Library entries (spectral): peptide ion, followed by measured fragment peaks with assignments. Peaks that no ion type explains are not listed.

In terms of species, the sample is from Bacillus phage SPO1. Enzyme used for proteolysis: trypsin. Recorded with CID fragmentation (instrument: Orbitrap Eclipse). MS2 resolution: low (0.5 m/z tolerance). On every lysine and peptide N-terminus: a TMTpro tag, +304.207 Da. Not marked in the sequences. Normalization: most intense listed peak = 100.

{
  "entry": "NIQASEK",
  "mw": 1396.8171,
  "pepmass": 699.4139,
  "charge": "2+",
  "mass": [419.17,451.09,532.15,660.24,667.10,690.59,731.06,738.19,866.47,947.18,979.29],
  "h": [69,51,43,74,69,100,42,59,46,43,53],
  "ann": ["b1","y1","b2","b3","y3","parent-H2O++","b4","y4","y5","b6","y6"]
}
How sure: fairly confident

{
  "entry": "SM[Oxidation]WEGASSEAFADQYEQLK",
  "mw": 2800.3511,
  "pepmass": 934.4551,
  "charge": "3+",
  "mass": [451.15,452.26,564.20,565.11,692.43,752.48,787.91,821.23,822.27,909.41,982.28,990.46,1119.18,1166.80,1175.80,1227.33],
  "h": [45,6,16,5,5,3,3,10,3,5,4,19,4,7,100,5],
  "ann": ["y1","y1 M+1","y2","y2 M+1","y3","b11++","b12++","y4","y4 M+1","b14++","b6","b15++","b17++","b18-H2O++","b18++","y7"]
}
How sure: fairly confident

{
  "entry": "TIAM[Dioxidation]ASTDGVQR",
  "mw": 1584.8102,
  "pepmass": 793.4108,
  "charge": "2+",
  "mass": [406.15,459.13,460.07,519.15,753.12,762.09,784.28,824.20,833.11,911.14,996.17,1067.26,1068.20,1127.43,1180.28,1181.19,1283.39,1411.31,1412.35],
  "h": [8,79,9,6,10,6,5,8,5,4,5,11,4,100,12,5,6,10,5],
  "ann": ["b1","y4","y4 M+1","b2","b4","y7","parent-H2O++","b5","y8","b6","y9","y10","y10 M+1","b8","y11","y11 M+1","b10","b11","b11 M+1"]
}
How sure: fairly confident